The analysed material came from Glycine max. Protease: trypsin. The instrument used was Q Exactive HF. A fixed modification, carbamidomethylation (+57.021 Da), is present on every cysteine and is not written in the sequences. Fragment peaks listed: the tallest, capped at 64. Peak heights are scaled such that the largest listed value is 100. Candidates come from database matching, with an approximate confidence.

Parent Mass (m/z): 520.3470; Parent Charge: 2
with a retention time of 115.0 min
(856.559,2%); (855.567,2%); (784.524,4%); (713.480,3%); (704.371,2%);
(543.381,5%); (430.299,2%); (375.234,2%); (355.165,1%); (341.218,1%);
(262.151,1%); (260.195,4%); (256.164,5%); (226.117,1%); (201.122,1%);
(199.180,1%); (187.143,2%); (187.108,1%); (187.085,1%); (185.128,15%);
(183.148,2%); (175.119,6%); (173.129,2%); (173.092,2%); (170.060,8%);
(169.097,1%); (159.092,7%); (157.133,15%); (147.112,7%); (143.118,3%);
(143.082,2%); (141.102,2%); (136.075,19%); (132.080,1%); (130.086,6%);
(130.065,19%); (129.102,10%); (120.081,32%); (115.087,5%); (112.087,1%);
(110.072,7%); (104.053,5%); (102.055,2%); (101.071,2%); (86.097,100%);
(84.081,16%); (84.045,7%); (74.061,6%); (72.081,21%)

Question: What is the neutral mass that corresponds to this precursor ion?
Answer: Subtract 1.00728 from the m/z and multiply the result by 2: 1038.679 Da.

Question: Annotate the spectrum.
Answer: 86.097 -> immonium L/I, 84.081 -> immonium K-NH3, 185.128 -> b2, 157.133 -> a2, 129.102 -> y1-H2O, 147.112 -> y1, 130.086 -> y1-NH3, 115.087 -> int AA-CO, 543.381 -> y5, 256.164 -> b3, 784.524 -> y8, 260.195 -> y2, 713.480 -> y7, 143.082 -> int AA, 855.567 -> y9, 430.299 -> y4, 341.218 -> int GILG

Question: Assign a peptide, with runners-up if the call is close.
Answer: LAAAGILGILK
P(correct): 99%
Other contenders: none in contention

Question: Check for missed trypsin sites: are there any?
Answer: No missed cleavages.

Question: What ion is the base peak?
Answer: The signal at m/z 86.097 corresponds to immonium L/I, namely the immonium ion of leucine or isoleucine.

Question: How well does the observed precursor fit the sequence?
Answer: The calculated m/z comes out at 520.3473, for an error of -0.6 ppm.